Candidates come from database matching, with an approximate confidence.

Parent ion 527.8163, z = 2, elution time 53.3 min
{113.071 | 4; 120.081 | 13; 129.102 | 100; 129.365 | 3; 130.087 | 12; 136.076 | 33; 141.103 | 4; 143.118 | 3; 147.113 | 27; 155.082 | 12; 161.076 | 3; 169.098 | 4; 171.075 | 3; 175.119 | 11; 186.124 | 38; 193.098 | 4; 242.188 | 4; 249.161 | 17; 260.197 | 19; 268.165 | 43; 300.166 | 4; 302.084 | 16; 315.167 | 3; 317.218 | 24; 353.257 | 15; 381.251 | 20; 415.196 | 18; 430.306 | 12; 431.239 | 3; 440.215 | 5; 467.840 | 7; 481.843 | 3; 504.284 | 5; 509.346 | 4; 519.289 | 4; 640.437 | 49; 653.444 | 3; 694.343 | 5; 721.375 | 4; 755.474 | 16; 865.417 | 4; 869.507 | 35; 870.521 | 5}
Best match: GKNDPLIGLK (prob. 99%)
Modifications: none
Formula: C47H83N13O14
Calculated mass: 1053.6182 Da
Precursor mass error: -0.2 ppm
Share of listed intensity explained: 63%
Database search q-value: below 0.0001
Fragment annotation:
* 129.10 = y1-H2O
* 130.09 = y1-NH3
* 147.11 = y1
* 169.10 = b2-NH3
* 186.12 = b2
* 242.19 = y2-H2O
* 260.20 = y2
* 300.17 = b3
* 317.22 = y3
* 381.25 = int(PLIG)
* 415.20 = b4
* 430.31 = y4
* 440.22 = int(NDPL)
* 640.44 = y6
* 721.38 = b7-NH3
* 755.47 = y7
* 869.51 = y8

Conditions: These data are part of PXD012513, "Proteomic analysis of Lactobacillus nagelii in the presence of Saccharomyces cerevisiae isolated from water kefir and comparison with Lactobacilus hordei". Sample conditions: organism: Liquorilactobacillus hordei; strain: TMW 1.1822; material: whole culture cells; treatment: none (single culture); time: 10 hour; medium: water kefir medium. Protein digestion was performed with trypsin. Instrument and fragmentation method: Q Exactive HF, HCD.